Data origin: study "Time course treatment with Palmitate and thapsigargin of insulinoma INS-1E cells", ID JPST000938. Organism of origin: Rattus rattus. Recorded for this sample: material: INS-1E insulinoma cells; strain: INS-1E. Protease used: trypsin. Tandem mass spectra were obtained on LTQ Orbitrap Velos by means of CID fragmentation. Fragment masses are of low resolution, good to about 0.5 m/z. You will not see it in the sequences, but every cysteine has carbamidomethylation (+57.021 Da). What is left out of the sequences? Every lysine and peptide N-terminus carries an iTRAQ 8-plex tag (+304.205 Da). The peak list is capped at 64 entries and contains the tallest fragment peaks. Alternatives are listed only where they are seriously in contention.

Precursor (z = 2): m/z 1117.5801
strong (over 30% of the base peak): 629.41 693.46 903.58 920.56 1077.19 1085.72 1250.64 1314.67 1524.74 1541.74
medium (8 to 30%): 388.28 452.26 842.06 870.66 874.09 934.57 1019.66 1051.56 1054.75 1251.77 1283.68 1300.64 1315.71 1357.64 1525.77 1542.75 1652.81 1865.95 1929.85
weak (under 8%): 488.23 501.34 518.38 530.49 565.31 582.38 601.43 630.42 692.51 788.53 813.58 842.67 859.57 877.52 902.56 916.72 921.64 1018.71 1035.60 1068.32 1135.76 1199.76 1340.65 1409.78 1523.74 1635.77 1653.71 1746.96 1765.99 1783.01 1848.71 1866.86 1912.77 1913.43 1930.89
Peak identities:
488.23: y4+
920.56: y5+
1035.60: y6+
1300.64: y9+
1357.64: y10+
1541.74: y12+
1783.01: y14+
452.26: b1+
565.31: b2+
693.46: b3+
877.52: b5+
934.57: b6+
1199.76: b9+
1314.67: b10+
1746.96: b11+
874.09: b11++
1051.56: b14++
902.56: y5-H2O+
903.58: y5-NH3+
1283.68: y9-NH3+
1340.65: y10-NH3+
1523.74: y12-H2O+
1524.74: y12-NH3+
1652.81: y13-NH3+
1765.99: y14-NH3+
859.57: b5-H2O+
921.64: y5+ iso1
1315.71: b10+ iso1
1525.77: y12-NH3+ iso1
1542.75: y12+ iso1
1653.71: y13-NH3+ iso1
Ranked matches:
1) M(ox)LQPSGPPADKPEEN, 99%
Modifications: oxidation on M1; Molecular formula: C82[13C]14H156N24[15N]2O32S; Calculated monoisotopic mass: 2233.1510 Da; Precursor error: -2.4 ppm; Matched intensity: 56%; Bonds covered: 9 of 14; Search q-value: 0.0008; Protein match: Splicing factor 3B subunit 5 (Sf3b5, A6JP52); Observed mass: 2233.146 Da; Order taken from the database: P4-S5, P7-A9, P12-E14